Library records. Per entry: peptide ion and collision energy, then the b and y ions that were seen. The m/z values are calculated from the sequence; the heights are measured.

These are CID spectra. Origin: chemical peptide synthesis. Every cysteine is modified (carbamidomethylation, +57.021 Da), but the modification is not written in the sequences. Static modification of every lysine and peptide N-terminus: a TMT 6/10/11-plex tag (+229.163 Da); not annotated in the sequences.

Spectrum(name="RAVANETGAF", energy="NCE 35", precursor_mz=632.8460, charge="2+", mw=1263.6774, peak_list=[(237.123, 2, "y2"), (371.232, 10, "b5^2"), (386.271, 3, "b1"), (395.193, 1, "y4"), (435.753, 17, "b6^2"), (457.308, 3, "b2"), (486.277, 21, "b7^2"), (514.788, 87, "b8^2"), (524.235, 2, "y5"), (550.307, 100, "b9^2"), (556.377, 8, "b3"), (627.414, 1, "b4"), (709.315, 1, "y7"), (741.457, 7, "b5"), (870.500, 14, "b6"), (971.547, 5, "b7"), (1028.569, 9, "b8"), (1099.606, 5, "b9")])

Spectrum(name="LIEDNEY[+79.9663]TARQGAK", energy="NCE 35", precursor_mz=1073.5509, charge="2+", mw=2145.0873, peak_list=[(343.254, 12, "b1"), (376.276, 16, "y1"), (447.313, 4, "y2"), (456.338, 14, "b2"), (504.334, 9, "y3"), (585.381, 20, "b3"), (602.308, 4, "y8^2"), (632.393, 10, "y4"), (666.829, 2, "y9^2"), (700.408, 100, "b4"), (723.851, 12, "y10^2"), (757.858, 2, "b10^2"), (781.364, 5, "y11^2"), (788.494, 11, "y5"), (814.451, 12, "b5"), (821.887, 2, "b11^2"), (845.885, 11, "y12^2"), (850.398, 2, "b12^2"), (859.531, 12, "y6"), (885.917, 8, "b13^2"), (902.427, 12, "y13^2"), (943.493, 22, "b6"), (960.579, 10, "y7"), (1186.523, 6, "b7"), (1203.608, 8, "y8"), (1287.571, 2, "b8"), (1332.651, 7, "y9"), (1358.608, 4, "b9"), (1446.694, 46, "y10"), (1514.709, 6, "b10"), (1561.721, 8, "y11"), (1642.768, 4, "b11"), (1690.764, 9, "y12"), (1699.789, 1, "b12"), (1770.826, 7, "b13"), (1803.848, 3, "y13")])

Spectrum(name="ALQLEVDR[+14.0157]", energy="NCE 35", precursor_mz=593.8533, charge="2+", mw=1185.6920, peak_list=[(189.135, 24, "y1"), (301.207, 15, "b1"), (304.162, 1, "y2"), (403.230, 23, "y3"), (414.291, 12, "b2"), (532.273, 6, "y4"), (542.350, 22, "b3"), (645.357, 10, "y5"), (655.434, 16, "b4"), (773.415, 10, "y6"), (784.477, 51, "b5"), (883.545, 17, "b6"), (886.499, 21, "y7"), (998.572, 100, "b7")])

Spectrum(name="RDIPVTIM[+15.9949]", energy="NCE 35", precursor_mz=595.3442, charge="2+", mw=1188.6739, peak_list=[(279.137, 8, "y2"), (356.221, 3, "b4^2"), (380.185, 3, "y3"), (386.271, 3, "b1"), (405.755, 15, "b5^2"), (456.279, 48, "b6^2"), (479.253, 2, "y4"), (501.298, 72, "b2"), (512.821, 100, "b7^2"), (576.306, 24, "y5"), (614.382, 27, "b3"), (689.390, 48, "y6"), (804.417, 1, "y7"), (810.503, 28, "b5"), (911.551, 29, "b6"), (1024.635, 26, "b7")])

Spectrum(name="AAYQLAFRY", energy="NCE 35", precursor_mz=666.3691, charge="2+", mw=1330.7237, peak_list=[(301.207, 28, "b1"), (338.182, 12, "y2"), (372.244, 40, "b2"), (485.251, 16, "y3"), (535.308, 36, "b3"), (556.288, 12, "y4"), (575.832, 100, "b8^2"), (776.450, 48, "b5"), (797.430, 20, "y6"), (847.488, 72, "b6"), (960.494, 28, "y7"), (994.556, 28, "b7"), (1031.531, 48, "y8")])

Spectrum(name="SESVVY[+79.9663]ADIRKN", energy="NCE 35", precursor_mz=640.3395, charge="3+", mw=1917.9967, peak_list=[(317.202, 1, "b1"), (323.714, 9, "y3^2"), (380.256, 100, "y4^2"), (437.769, 3, "y5^2"), (446.245, 5, "b2"), (473.288, 5, "y6^2"), (490.319, 6, "y2"), (533.277, 3, "b3"), (594.802, 3, "y7^2"), (632.345, 9, "b4"), (693.871, 2, "y9^2"), (715.350, 5, "b10^2"), (731.414, 7, "b5"), (737.387, 7, "y10^2"), (759.504, 1, "y4"), (801.908, 2, "y11^2"), (874.531, 5, "y5"), (974.443, 2, "b6"), (1045.480, 3, "b7"), (1160.507, 47, "b8")])

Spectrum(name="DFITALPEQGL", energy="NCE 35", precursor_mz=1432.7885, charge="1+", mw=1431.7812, peak_list=[(492.266, 8, "b2"), (543.277, 3, "y5"), (605.350, 14, "b3"), (656.361, 2, "y6"), (706.397, 20, "b4"), (777.434, 60, "b5"), (890.518, 100, "b6"), (987.571, 1, "b7"), (1088.599, 2, "y10"), (1116.614, 8, "b8"), (1244.672, 12, "b9"), (1301.694, 6, "b10")])

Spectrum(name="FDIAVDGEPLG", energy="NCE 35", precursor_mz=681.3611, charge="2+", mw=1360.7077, peak_list=[(286.176, 42, "y3"), (472.240, 2, "y5"), (492.266, 2, "b2"), (587.267, 33, "y6"), (605.350, 4, "b3"), (757.373, 1, "y8"), (775.455, 21, "b5"), (890.482, 7, "b6"), (947.504, 2, "b7"), (1076.546, 100, "b8")])

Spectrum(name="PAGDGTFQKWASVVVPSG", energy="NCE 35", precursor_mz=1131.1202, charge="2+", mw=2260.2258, peak_list=[(570.308, 5, "b4"), (680.885, 1, "b9^2"), (773.925, 2, "b10^2"), (809.443, 5, "b11^2"), (852.959, 8, "b12^2"), (901.478, 1, "y9"), (902.493, 20, "b13^2"), (952.028, 67, "b14^2"), (1001.562, 100, "b15^2"), (1003.505, 3, "b8"), (1093.604, 2, "b17^2"), (1691.932, 1, "y14")])